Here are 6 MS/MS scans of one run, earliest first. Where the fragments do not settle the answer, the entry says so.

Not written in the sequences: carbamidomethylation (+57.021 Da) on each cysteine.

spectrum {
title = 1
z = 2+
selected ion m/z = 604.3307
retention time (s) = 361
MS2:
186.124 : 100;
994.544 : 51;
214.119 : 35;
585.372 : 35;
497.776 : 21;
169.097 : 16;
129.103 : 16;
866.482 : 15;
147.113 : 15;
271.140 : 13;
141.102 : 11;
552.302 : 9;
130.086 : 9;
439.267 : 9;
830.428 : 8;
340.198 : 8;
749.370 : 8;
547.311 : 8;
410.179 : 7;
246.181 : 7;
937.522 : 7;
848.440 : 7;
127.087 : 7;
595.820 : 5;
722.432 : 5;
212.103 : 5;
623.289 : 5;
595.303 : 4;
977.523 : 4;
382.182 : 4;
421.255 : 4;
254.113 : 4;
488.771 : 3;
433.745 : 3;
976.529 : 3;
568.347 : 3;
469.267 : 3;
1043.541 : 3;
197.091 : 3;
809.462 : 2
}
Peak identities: y1-H2O+ 129.103, y1-NH3+ 130.086, y1+ 147.113, a2+ 186.124, b2-NH3+ 197.091, int PN 212.103, b2+ 214.119, y2+ 246.181, b3-NH3+ 254.113, b3+ 271.140, int PNK 340.198, y8++ 433.745, int PNKV 439.267, y9++ 469.267, y10-H2O++ 488.771, y10++ 497.776, y11++ 547.311, y5-NH3+ 568.347, y5+ 585.372, parent-NH3++ 595.820, b7+ 623.289, y6+ 722.432, y7+ 809.462, y8+ 866.482, y9+ 937.522, y10-H2O+ 976.529, y10-NH3+ 977.523, y10+ 994.544, b11-H2O+ 1043.541
Rank 1: NVGAGSHPNKVK
Assignment confidence: 99%
Mods: none; Matched intensity: 82%; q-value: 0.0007; Source protein: Filamin-A (FLNA, P21333); Cleavage: one end was not made by the enzyme

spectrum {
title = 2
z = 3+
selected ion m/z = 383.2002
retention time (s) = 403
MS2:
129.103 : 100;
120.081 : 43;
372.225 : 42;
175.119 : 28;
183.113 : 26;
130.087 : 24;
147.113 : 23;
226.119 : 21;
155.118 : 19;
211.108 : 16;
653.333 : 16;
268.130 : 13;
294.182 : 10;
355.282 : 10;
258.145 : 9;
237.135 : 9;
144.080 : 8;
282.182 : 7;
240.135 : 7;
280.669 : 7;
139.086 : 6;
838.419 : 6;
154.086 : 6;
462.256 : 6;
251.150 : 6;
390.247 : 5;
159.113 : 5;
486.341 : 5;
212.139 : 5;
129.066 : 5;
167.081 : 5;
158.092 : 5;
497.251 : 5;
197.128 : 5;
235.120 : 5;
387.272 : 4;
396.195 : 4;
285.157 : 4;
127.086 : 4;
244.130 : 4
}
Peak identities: y1-H2O+ 129.103, y1-NH3+ 130.087, y1+ 147.113, y2-NH3+ 258.145, int N(-nh3)IG 268.130, a3+ 282.182, y3+ 372.225, y6+ 653.333, y8+ 838.419
Rank 1: VN(-nh3)IGQGSHPQK
Assignment confidence: 35%
Close rivals: another sequence or form 65%

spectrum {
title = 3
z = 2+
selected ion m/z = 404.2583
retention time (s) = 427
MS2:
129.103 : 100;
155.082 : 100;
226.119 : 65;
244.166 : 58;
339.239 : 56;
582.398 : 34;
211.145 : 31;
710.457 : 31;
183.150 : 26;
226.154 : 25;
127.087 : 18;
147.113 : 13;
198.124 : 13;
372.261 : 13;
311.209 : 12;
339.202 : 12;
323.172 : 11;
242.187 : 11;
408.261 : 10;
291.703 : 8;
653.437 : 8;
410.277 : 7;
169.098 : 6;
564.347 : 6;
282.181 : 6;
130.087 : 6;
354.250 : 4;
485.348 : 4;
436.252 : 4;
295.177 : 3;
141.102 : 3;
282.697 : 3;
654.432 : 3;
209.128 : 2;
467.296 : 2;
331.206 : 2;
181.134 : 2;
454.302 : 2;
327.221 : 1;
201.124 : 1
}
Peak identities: a2+ 127.087, y1-H2O+ 129.103, y1-NH3+ 130.087, int AP-CO 141.102, y1+ 147.113, b2+ 155.082, int AP 169.098, int PL-CO 183.150, a3+ 198.124, int PL 211.145, b3+ 226.119, y2-H2O+ 226.154, int LK 242.187, y2+ 244.166, int APL 282.181, y5++ 291.703, a4+ 295.177, b4+ 323.172, y6++ 327.221, b7++ 331.206, int GAPL 339.202, int PLK 339.239, y3-H2O+ 354.250, y3+ 372.261, a5+ 408.261, int APLK 410.277, b5+ 436.252, y4+ 485.348, b6+ 564.347, y5+ 582.398, y6+ 653.437, y7+ 710.457
Rank 1: PGAPLKPK
Assignment confidence: 99%
Mods: none; Matched intensity: 96%; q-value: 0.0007; Source protein: Filamin-B (FLNB, O75369)

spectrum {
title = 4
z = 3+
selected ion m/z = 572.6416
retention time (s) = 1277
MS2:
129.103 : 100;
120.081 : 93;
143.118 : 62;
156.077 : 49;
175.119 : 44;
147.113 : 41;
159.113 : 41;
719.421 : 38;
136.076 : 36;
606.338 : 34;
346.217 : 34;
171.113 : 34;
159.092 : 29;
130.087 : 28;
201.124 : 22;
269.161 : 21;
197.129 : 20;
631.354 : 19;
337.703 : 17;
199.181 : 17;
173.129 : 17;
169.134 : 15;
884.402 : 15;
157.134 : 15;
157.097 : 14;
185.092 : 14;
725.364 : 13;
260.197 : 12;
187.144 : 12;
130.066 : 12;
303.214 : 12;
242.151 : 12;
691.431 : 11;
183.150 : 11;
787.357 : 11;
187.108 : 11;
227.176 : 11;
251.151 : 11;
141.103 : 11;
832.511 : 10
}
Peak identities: y1+ 156.077, b3+ 242.151, y2-H2O+ 251.151, y2+ 269.161, b6+ 606.338, a7+ 691.431, b7+ 719.421, y7+ 787.357, b8+ 832.511
Rank 1: AGLLHNILPSQSTDLH
Assignment confidence: 90%
Mods: none; Matched intensity: 19%; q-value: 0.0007; Source protein: DNA-dependent protein kinase catalytic subunit (PRKDC, P78527); Cleavage: one end was not made by the enzyme

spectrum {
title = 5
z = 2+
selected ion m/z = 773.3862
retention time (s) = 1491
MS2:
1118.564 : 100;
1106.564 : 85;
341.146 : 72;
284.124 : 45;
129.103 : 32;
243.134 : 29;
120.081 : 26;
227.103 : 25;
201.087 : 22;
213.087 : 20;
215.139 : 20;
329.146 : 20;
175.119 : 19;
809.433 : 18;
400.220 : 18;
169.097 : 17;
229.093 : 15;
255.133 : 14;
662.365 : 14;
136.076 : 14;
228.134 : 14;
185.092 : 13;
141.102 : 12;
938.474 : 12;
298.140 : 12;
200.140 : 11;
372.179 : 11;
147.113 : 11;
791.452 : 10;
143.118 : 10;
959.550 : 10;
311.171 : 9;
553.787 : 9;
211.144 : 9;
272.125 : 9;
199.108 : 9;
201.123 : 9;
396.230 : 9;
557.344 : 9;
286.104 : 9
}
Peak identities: immonium F 120.081, int PA-CO 141.102, int PA 169.097, y1+ 175.119, a2+ 185.092, int EA 201.087, int SI 201.123, b2+ 213.087, int AGV 228.134, b3+ 284.124, int PAE 298.140, b4+ 341.146, y9++ 553.787, y5+ 662.365, y6+ 809.433, y7+ 938.474, y9+ 1106.564
Rank 1: (+26)-GEAGVPAEFSIWTR
Assignment confidence: 90%
Mods: an acetaldehyde adduct on the N-terminus; Matched intensity: 50%; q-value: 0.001; Source protein: Filamin-B (FLNB, O75369)

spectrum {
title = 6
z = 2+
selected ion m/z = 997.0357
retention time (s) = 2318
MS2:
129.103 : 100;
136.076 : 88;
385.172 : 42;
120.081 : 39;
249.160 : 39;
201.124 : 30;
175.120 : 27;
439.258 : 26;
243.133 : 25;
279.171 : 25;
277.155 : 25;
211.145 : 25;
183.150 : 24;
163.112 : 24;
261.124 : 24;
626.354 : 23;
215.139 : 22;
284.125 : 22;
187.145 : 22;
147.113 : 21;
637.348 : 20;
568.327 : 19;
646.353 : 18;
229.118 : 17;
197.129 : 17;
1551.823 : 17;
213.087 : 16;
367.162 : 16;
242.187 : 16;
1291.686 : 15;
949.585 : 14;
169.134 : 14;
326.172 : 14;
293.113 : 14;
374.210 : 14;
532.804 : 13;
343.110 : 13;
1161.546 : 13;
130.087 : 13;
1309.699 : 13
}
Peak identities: immonium F 120.081, immonium Y 136.076, b2+ 242.187, y2+ 279.171, int PDA 284.125, int IPD 326.172, int PDAT 385.172, int PLLD 439.258, b10++ 532.804, b11++ 568.327, b6+ 626.354, b13-H2O++ 646.353, b9+ 949.585, b13-H2O+ 1291.686, b13+ 1309.699, b15+ 1551.823
Rank 1: KIPDATPLLDASSLEYLF
Assignment confidence: 90%
Mods: none; Matched intensity: 41%; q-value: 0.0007; Source protein: Tyrosine-protein kinase JAK1 (JAK1, P23458); Cleavage: one end was not made by the enzyme

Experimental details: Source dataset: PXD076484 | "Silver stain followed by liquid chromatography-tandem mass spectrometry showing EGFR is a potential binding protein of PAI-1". organism=Homo sapiens. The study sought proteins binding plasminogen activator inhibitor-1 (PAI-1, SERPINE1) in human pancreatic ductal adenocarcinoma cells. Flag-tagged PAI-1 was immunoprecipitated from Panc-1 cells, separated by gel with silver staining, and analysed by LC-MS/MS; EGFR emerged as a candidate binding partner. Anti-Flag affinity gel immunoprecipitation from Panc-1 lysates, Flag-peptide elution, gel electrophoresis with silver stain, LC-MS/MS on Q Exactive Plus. Conditions of this sample: strain: Panc-1; material: pancreatic ductal adenocarcinoma cells; treatment: pull-down with bait Flag-PAI-1; extract: anti-Flag immunoprecipitate. Digest: trypsin. Data were collected with HCD fragmentation on Q Exactive Plus.